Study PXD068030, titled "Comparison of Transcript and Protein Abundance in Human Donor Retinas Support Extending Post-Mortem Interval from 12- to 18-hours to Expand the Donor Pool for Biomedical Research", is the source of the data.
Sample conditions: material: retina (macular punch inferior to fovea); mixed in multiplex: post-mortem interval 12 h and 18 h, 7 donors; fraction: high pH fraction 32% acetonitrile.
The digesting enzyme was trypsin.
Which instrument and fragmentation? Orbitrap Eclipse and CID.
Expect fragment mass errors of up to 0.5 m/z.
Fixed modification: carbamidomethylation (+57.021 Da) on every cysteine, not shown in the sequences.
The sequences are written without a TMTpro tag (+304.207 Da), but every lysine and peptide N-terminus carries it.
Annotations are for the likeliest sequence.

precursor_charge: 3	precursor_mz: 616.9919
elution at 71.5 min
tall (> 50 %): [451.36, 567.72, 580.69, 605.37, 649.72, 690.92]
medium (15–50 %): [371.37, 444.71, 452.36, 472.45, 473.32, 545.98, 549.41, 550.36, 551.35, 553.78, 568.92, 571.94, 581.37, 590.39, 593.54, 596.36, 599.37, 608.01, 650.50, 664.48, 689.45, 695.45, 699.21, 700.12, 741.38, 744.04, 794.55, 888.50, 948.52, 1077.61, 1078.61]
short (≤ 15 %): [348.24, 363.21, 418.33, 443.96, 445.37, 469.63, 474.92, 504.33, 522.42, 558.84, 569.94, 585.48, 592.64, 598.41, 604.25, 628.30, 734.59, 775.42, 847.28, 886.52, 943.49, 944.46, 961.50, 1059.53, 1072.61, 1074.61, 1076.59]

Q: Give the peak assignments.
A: y3 at 363.21; y5 at 590.39; y6 at 689.45; y9 at 961.50; b2 at 628.30; b3 at 741.38; b4 at 888.50; b6 at 1059.53; b7^2+ at 580.69; b10^2+ at 744.04; b11^2+ at 794.55; b7-H2O^2+ at 571.94

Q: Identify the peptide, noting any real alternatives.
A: YCLFGNTVNLTSR [firm, 99%]

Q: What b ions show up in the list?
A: b2, b3, b4, b6, b7, b10 and b11.